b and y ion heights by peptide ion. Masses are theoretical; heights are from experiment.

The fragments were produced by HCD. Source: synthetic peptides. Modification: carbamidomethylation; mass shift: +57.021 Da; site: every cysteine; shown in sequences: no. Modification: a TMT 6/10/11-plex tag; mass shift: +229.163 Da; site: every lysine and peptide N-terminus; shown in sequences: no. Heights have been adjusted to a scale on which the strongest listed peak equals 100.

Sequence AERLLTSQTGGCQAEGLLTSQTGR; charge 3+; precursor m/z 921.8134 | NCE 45
175.119 : 80 (y1)
232.140 : 29 (y2)
293.679 : 26 (b3++)
301.207 : 40 (b1)
333.188 : 27 (y3)
350.221 : 7 (b4++)
430.250 : 41 (b2)
457.287 : 10 (b6++)
461.247 : 21 (y4)
500.803 : 10 (b7++)
548.279 : 53 (y5)
564.832 : 26 (b8++)
586.351 : 30 (b3)
615.356 : 16 (b9++)
643.867 : 30 (b10++)
649.326 : 73 (y6)
672.378 : 41 (b11++)
699.435 : 14 (b4)
752.393 : 34 (b12++)
762.410 : 60 (y7)
812.519 : 14 (b5)
816.422 : 30 (b13++)
851.941 : 10 (b14++)
875.495 : 17 (y8)
916.462 : 21 (b15++)
932.516 : 100 (y9)
944.973 : 13 (b16++)
1000.599 : 23 (b7)
1061.559 : 48 (y10)
1128.657 : 14 (b8)
1132.596 : 51 (y11)
1286.727 : 12 (b10)
1343.748 : 13 (b11)
1534.728 : 8 (y15)

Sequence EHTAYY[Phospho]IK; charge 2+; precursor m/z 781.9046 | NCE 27
359.213 : 100 (b1)
376.276 : 80 (y1)
489.360 : 27 (y2)
496.272 : 77 (b2)
597.319 : 48 (b3)
602.802 : 27 (y7++)
668.357 : 46 (b4)
732.389 : 13 (y3)
831.420 : 32 (b5)
895.453 : 50 (y4)
966.490 : 38 (y5)
1067.538 : 47 (y6)
1187.534 : 32 (b7)
1204.596 : 37 (y7)

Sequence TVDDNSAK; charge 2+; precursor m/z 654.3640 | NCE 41
331.218 : 69 (b1)
376.276 : 74 (y1)
430.286 : 27 (b2)
447.313 : 33 (y2)
534.345 : 27 (y3)
545.313 : 73 (b3)
648.388 : 76 (y4)
660.340 : 100 (b4)
763.415 : 57 (y5)
774.383 : 32 (b5)
861.415 : 21 (b6)
878.442 : 33 (y6)
932.452 : 10 (b7)
977.510 : 31 (y7)

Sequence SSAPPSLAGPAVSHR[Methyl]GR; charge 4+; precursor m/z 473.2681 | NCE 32
175.119 : 2 (y1)
298.507 : 4 (y8+++)
313.678 : 1 (y5++)
398.730 : 2 (y7++)
404.234 : 10 (b2)
440.249 : 5 (y13+++)
447.257 : 22 (y8++)
472.600 : 17 (y14+++)
475.271 : 100 (b3)
475.768 : 47 (y9++)
511.286 : 55 (y10++)
525.290 : 4 (y16+++)
553.644 : 2 (b15+++)
567.828 : 18 (y11++)
572.324 : 3 (b4)
611.344 : 33 (y12++)
626.348 : 2 (y5)
659.871 : 45 (y13++)
708.397 : 2 (y14++)
756.409 : 11 (b6)

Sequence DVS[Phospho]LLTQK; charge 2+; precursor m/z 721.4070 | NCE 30
345.197 : 87 (b1)
376.276 : 82 (y1)
416.279 : 27 (y5++)
444.266 : 61 (b2)
504.334 : 51 (y2)
605.382 : 100 (y3)
611.264 : 5 (b3)
718.466 : 65 (y4)
724.348 : 7 (b4)
831.550 : 69 (y5)
837.432 : 25 (b5)
998.548 : 13 (y6)
1066.538 : 6 (b7)
1097.617 : 9 (y7)

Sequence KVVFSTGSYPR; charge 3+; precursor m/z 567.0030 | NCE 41
175.119 : 82 (y1)
272.172 : 29 (y2)
294.218 : 90 (b1++)
343.752 : 100 (b2++)
393.286 : 71 (b3++)
435.235 : 10 (y3)
466.820 : 41 (b4++)
510.336 : 27 (b5++)
522.267 : 6 (y4)
560.860 : 20 (b6++)
579.289 : 27 (y5)
587.428 : 25 (b1)
589.371 : 57 (b7++)
632.887 : 45 (b8++)
680.336 : 24 (y6)
686.497 : 8 (b2)
767.368 : 43 (y7)
785.565 : 12 (b3)
914.437 : 65 (y8)
1013.505 : 47 (y9)
1112.573 : 31 (y10)

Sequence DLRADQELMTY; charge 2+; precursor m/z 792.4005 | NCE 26
182.081 : 6 (y1)
283.129 : 27 (y2)
345.197 : 18 (b1)
400.727 : 25 (b5++)
414.169 : 5 (y3)
464.756 : 4 (b6++)
527.253 : 3 (y4)
529.277 : 30 (b7++)
585.819 : 54 (b8++)
614.382 : 3 (b3)
651.340 : 100 (b9++)
701.864 : 100 (b10++)
784.355 : 14 (y6)
800.446 : 33 (b5)
1057.548 : 8 (b7)
1126.520 : 3 (y9)
1170.632 : 16 (b8)
1239.604 : 25 (y10)
1301.672 : 25 (b9)
1402.720 : 3 (b10)